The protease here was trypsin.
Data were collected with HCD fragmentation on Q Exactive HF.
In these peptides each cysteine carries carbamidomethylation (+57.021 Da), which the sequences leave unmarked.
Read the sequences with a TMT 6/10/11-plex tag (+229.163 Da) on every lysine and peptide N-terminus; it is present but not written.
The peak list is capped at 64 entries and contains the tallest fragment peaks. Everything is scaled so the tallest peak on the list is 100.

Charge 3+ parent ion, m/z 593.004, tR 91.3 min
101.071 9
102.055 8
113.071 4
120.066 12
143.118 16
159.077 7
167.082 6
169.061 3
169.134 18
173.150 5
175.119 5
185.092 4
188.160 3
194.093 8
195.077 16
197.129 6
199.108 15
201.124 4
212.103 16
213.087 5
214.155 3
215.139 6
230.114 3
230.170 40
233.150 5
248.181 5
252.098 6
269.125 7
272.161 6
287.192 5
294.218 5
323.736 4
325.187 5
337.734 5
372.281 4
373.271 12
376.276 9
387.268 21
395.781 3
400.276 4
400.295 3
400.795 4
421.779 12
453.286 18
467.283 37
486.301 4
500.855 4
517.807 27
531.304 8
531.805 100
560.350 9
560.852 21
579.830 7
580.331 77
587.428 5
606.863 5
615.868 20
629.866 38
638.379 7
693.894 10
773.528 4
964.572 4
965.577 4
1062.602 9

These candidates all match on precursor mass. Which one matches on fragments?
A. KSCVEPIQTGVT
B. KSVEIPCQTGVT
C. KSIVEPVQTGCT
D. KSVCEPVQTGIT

Candidate D. The b and y ions that match come to 8 for A, 6 for B, 4 for C and 13 for D.

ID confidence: secure
Ions assigned:
120.066 y1
233.150 y2
587.428 b1
294.218 b1(2+)
337.734 b2(2+)
773.528 b3
387.268 b3(2+)
467.283 b4(2+)
1062.602 b5
531.805 b5(2+)
580.331 b6(2+)
629.866 b7(2+)
693.894 b8(2+)
102.055 y1-H2O
215.139 y2-H2O
272.161 y3-H2O
159.077 internal-TG
169.134 internal-PV-CO
197.129 internal-PV
212.103 internal-QT-H2O
230.114 internal-QT
325.187 internal-PVQ
101.071 imm Q
230.170 whole tag